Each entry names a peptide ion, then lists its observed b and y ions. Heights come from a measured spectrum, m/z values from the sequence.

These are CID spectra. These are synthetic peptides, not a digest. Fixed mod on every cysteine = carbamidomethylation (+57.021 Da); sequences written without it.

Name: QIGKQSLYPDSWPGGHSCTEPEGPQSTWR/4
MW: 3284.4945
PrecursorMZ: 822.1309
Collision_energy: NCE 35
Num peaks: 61
361.198 3 y2
378.224 2 b7^2+
387.698 3 y6^2+
416.209 7 y7^2+
427.266 2 b4
459.756 5 b8^2+
462.246 2 y3
529.257 73 y9^2+
549.278 7 y4
555.325 2 b5
557.911 2 y14^3+
565.796 1 b10^2+
593.778 3 y10^2+
595.925 1 y16^3+
609.312 3 b11^2+
628.276 16 y17^3+
642.357 1 b6
644.302 2 y11^2+
677.337 7 y5
690.302 3 y18^3+
700.658 5 b19^3+
702.351 12 b12^2+
724.317 2 y12^2+
743.672 10 b20^3+
750.878 2 b13^2+
755.441 9 b7
757.656 5 y20^3+
767.833 3 y13^2+
774.389 14 y6
776.023 5 b21^3+
779.388 3 b14^2+
790.006 31 y21^3+
807.899 8 b15^2+
831.411 15 y7
844.361 11 y22^3+
864.873 2 y15^2+
876.429 2 b16^2+
893.384 5 y16^2+
911.066 3 y24^3+
918.504 24 b8
919.945 12 b17^2+
941.910 100 y17^2+
953.752 2 y25^3+
960.453 6 y8
975.775 2 b27^3+
996.451 2 y26^3+
999.960 2 b18^2+
1015.557 14 b9
1034.950 7 y18^2+
1037.802 3 b28^3+
1050.484 2 b19^2+
1053.153 2 y28^3+
1057.506 36 y9
1078.466 11 y19^2+
1115.005 26 b20^2+
1135.980 7 y20^2+
1184.506 50 y21^2+
1186.549 8 y10
1228.053 3 b22^2+
1256.563 2 b23^2+
1403.695 2 b12

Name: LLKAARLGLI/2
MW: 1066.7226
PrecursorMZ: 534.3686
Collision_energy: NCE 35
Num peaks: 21
227.175 6 b2
245.186 3 y2
321.719 6 y6^2+
355.270 9 b3
383.769 2 b7^2+
412.279 7 b8^2+
415.292 2 y4
421.285 100 y8^2+
426.307 15 b4
468.821 27 b9^2+
477.827 33 y9^2+
497.345 5 b5
571.393 8 y5
642.430 46 y6
653.446 7 b6
713.467 97 y7
766.530 3 b7
823.551 6 b8
841.562 41 y8
936.635 4 b9
954.646 4 y9

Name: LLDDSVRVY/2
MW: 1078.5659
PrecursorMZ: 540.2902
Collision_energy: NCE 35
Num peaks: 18
182.081 9 y1
227.175 27 b2
281.150 10 y2
342.202 9 b3
400.219 5 b7^2+
427.206 2 y7^2+
437.251 17 y3
449.753 23 b8^2+
457.229 9 b4
483.748 3 y8^2+
536.319 2 y4
623.351 12 y5
643.330 6 b6
738.378 15 y6
799.431 19 b7
853.405 100 y7
898.499 24 b8
966.489 4 y8

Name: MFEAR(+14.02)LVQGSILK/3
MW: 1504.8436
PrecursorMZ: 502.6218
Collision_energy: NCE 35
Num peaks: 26
260.197 2 y2
279.116 15 b2
323.200 2 y6^2+
325.160 1 b5^2+
372.734 2 y7^2+
373.281 1 y3
381.702 4 b6^2+
408.159 5 b3
429.276 2 y8^2+
431.236 20 b7^2+
460.313 2 y4
479.196 2 b4
495.265 5 b8^2+
514.335 3 y9^2+
517.334 9 y5
549.853 25 y10^2+
567.292 1 b10^2+
614.375 100 y11^2+
623.834 1 b11^2+
645.393 25 y6
649.313 1 b5
680.376 2 b12^2+
687.909 67 y12^2+
744.461 2 y7
762.397 5 b6
861.465 2 b7

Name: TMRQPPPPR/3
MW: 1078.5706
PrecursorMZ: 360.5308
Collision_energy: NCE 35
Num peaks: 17
175.119 9 y1
233.095 17 b2
233.642 4 y4^2+
259.131 21 b4^2+
272.172 17 y2
282.169 94 y5^2+
307.658 83 b5^2+
346.198 6 y6^2+
369.224 87 y3
389.197 2 b3
404.710 11 b7^2+
424.248 100 y7^2+
466.277 87 y4
489.769 28 y8^2+
517.255 68 b4
563.330 11 y5
614.308 9 b5

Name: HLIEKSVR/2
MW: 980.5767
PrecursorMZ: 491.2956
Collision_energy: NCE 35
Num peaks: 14
175.119 4 y1
251.150 47 b2
274.187 2 y2
361.219 5 y3
364.234 8 b3
366.224 1 y6^2+
404.240 1 b7^2+
422.766 21 y7^2+
618.357 26 y5
621.372 3 b5
708.404 1 b6
731.441 100 y6
807.472 2 b7
844.525 17 y7

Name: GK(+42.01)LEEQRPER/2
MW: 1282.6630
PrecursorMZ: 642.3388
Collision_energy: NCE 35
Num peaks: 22
228.134 37 b2
304.162 3 y2
341.218 26 b3
343.191 47 y5^2+
401.214 92 y3
407.712 37 y6^2+
442.235 2 b7^2+
470.261 13 b4
472.233 7 y7^2+
528.775 25 y8^2+
555.283 2 b9^2+
557.315 8 y4
599.304 12 b5
613.828 9 y9^2+
685.374 60 y5
727.362 5 b6
814.417 10 y6
883.463 100 b7
943.459 13 y7
980.516 3 b8
1056.543 4 y8
1109.559 84 b9

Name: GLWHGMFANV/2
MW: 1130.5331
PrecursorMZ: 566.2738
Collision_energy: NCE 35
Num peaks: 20
171.113 1 b2
232.129 28 y2
303.166 14 y3
357.192 1 b3
415.194 3 b7^2+
450.235 38 y4
450.713 13 b8^2+
481.221 12 y8^2+
494.251 17 b4
507.734 100 b9^2+
537.763 10 y9^2+
551.273 5 b5
581.275 1 y5
638.297 4 y6
682.313 47 b6
775.356 3 y7
829.381 36 b7
900.419 71 b8
961.435 6 y8
1014.461 23 b9